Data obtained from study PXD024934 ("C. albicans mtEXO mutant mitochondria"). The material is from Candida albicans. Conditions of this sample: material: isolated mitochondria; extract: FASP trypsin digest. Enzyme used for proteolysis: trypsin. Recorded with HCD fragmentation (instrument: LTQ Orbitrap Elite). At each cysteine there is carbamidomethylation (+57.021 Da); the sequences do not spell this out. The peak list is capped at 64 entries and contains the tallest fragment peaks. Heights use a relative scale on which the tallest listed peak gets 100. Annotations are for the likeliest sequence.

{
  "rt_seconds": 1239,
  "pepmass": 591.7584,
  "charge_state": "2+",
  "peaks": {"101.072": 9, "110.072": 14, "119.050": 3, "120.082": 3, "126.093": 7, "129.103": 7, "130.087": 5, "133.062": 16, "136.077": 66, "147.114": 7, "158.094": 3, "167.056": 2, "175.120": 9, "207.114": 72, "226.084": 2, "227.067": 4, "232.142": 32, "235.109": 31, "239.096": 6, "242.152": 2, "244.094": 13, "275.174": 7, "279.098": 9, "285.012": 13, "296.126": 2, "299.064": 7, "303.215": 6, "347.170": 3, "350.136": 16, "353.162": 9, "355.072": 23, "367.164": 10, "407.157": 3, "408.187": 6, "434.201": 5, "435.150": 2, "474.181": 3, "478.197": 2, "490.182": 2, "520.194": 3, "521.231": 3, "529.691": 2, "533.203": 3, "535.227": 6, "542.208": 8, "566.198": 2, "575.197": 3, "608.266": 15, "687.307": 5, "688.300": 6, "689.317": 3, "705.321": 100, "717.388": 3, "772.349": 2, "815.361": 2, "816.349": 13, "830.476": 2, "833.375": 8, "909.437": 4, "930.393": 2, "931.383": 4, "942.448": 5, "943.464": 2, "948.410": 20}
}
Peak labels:
m/z 175.120: y1
m/z 232.142: y2
m/z 347.170: y3
m/z 434.201: y4
m/z 521.231: y5
m/z 608.266: y6
m/z 705.321: y7
m/z 353.162: y7^2
m/z 833.375: y8
m/z 948.410: y9
m/z 235.109: b2
m/z 350.136: b3
m/z 478.197: b4
m/z 158.094: y1-NH3
m/z 296.126: y6-NH3^2
m/z 687.307: y7-H2O
m/z 688.300: y7-NH3
m/z 815.361: y8-H2O
m/z 816.349: y8-NH3
m/z 408.187: y8-H2O^2
m/z 930.393: y9-H2O
m/z 931.383: y9-NH3
m/z 207.114: a2
m/z 244.094: int DQ
m/z 279.098: int YD
m/z 407.157: int YDQ
m/z 101.072: immonium Q
m/z 136.077: immonium Y
Top hit: AYDQPSSSDGR
Match confidence: 99%
Mods: none
Theoretical neutral mass: 1181.4949 Da
Error: +6.2 ppm
Matched intensity: 70%
Bonds covered: 9 of 10
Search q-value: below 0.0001
Protein: Abp1p (ABP1, Q5AFA8)
Protein's organism: Candida albicans